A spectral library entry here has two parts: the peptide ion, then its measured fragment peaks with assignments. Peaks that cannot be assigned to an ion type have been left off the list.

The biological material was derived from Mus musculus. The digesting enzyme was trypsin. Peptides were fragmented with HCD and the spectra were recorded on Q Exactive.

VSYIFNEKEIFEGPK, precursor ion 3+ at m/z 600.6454
[850.928, 100] [y14²⁺]
[669.334, 76] [y11²⁺]
[807.409, 63] [y13²⁺]
[136.076, 61] [imm(Y)]
[159.113, 50] [a2]
[725.874, 43] [y12²⁺]
[301.185, 33] [y3]
[187.107, 31] [b2]
[1337.667, 23] [y11]
[947.515, 23] [y8]
[251.102, 21] [internal SY]
[577.295, 13] [y5]
[1190.607, 12] [y10]
[249.159, 10] [internal YI-CO]
[819.419, 10] [y7]
[1076.560, 10] [y9]
[129.102, 10] [y1-H2O]
[595.804, 8] [y10²⁺]
[842.408, 8] [y14-NH3²⁺]
[277.153, 7] [internal YI]
Match confidence: almost certain, 99%

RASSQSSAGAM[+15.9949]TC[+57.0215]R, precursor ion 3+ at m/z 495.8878
[711.287, 100] [y6]
[530.267, 68] [b5]
[647.295, 59] [y6-CH4SO]
[583.229, 51] [y4]
[782.324, 49] [y7]
[704.326, 40] [b7]
[686.320, 39] [b7-H2O]
[599.287, 37] [b6-H2O]
[300.148, 36] [b6-H2O²⁺]
[436.198, 29] [y3]
[617.296, 28] [b6]
[256.633, 28] [b5-H2O²⁺]
[343.663, 16] [b7-H2O²⁺]
[832.385, 16] [b9]
[402.209, 16] [b4]
[718.327, 15] [y7-CH4SO]
[654.259, 15] [y5]
[129.066, 13] [internal AG]
[335.152, 13] [y2]
[391.667, 12] [y7²⁺]
[519.230, 11] [y4-CH4SO]
[379.180, 10] [b8-H2O²⁺]
[309.153, 10] [b6²⁺]
[175.118, 10] [y1]
[869.369, 9] [y8]
[292.121, 9] [y4²⁺]
[283.112, 8] [y4-H2O²⁺]
Match confidence: almost certain, 99%